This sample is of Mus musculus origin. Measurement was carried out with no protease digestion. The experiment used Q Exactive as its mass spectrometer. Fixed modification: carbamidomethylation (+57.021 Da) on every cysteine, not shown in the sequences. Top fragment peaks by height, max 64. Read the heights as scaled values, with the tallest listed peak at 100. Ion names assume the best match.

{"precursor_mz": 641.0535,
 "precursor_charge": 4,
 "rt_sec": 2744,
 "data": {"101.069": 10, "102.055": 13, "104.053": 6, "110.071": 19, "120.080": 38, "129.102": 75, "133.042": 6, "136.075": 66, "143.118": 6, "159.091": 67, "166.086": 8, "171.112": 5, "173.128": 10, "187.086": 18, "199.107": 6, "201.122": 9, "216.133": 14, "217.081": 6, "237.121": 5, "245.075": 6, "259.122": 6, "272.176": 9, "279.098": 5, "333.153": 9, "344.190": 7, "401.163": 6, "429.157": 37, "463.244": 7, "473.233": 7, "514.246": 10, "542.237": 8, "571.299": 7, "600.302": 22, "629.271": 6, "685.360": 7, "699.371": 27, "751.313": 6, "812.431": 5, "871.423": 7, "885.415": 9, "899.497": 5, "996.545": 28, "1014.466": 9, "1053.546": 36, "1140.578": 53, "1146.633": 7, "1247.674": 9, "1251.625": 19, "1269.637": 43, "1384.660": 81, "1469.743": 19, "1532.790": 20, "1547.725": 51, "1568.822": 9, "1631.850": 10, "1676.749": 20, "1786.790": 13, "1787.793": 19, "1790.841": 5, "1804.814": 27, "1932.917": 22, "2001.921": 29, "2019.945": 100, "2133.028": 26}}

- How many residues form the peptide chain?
  Length: 21 residues.

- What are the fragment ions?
  101.069: immonium Q, 102.055: immonium E, 104.053: immonium M, 110.071: immonium H, 133.042: immonium C(cam), 136.075: immonium Y, 159.091: immonium W, 173.128: int. IS-CO, 201.122: int. IS, 216.133: int. SK, 217.081: int. ES, 245.075: int. DE, 279.098: int. YD, 344.190: int. SKQ, 401.163: a3, 429.157: b3, 463.244: y3, 473.233: int. SKQE, 514.246: a4, 542.237: b4, 600.302: y4, 629.271: b5, 699.371: y5, 885.415: b7, 899.497: y7, 996.545: y8, 1014.466: b8, 1053.546: y9, 1140.578: y10, 1251.625: y11-H2O, 1269.637: y11, 1384.660: y12, 1547.725: y13, 1676.749: y14, 1786.790: y15-H2O, 1787.793: y15-NH3, 1804.814: y15, 1932.917: y16, 2001.921: y17-H2O, 2019.945: y17, 2133.028: y18

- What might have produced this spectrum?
  [Gln->pyro-Glu]-QMWISKQEYDESGPSIVHRKC
Probability: 0.99
Lower-ranked matches: none in contention

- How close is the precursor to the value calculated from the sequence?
  Error in ppm: +0.4 (calculated m/z 641.0532).